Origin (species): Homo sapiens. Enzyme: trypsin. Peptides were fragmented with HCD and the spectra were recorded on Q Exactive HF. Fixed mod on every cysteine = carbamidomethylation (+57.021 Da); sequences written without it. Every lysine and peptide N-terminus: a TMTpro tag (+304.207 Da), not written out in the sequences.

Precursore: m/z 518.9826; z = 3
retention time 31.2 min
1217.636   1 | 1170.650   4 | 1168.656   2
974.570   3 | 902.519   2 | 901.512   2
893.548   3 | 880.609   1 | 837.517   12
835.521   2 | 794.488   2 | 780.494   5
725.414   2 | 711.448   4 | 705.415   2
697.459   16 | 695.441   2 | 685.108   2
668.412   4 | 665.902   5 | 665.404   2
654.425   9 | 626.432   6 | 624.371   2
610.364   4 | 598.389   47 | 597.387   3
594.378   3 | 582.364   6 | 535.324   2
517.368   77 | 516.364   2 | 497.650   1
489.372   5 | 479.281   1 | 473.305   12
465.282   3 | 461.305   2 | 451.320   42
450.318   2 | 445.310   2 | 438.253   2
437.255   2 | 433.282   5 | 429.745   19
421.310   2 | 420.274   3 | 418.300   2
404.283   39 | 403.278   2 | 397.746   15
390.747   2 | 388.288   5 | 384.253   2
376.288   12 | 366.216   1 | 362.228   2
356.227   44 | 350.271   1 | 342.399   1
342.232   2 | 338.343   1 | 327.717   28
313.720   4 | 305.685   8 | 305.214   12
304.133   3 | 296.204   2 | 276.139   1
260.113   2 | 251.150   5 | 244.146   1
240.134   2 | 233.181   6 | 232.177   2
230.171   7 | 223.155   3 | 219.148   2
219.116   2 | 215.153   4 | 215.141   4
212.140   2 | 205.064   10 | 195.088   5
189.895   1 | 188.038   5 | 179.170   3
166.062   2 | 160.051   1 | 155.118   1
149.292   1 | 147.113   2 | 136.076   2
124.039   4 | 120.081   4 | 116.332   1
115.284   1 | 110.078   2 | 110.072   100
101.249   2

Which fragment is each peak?
* 451.320 = y1
* 598.389 = y2
* 697.459 = y3
* 901.512 = y5
* 404.283 = b1
* 517.368 = b2
* 654.425 = b3
* 327.717 = b3++
* 711.448 = b4
* 356.227 = b4++
* 429.745 = b5++
* 479.281 = b6++
* 780.494 = y4-CH4SO
* 837.517 = y5-CH4SO
* 974.570 = y6-CH4SO
* 794.488 = b5-CH4SO
* 893.548 = b6-CH4SO
* 376.288 = a1
* 489.372 = a2
* 626.432 = a3
* 497.650 = precursor-CH4SO+++
* 195.088 = internal HG
* 205.064 = internal GM[Oxidation]
* 223.155 = internal LH-CO
* 251.150 = internal LH
* 304.133 = internal GM[Oxidation]V
* 110.072 = immonium H
* 120.081 = immonium F
* 305.214 = intact tag

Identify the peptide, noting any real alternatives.
VLHGM[Oxidation]VFK - firm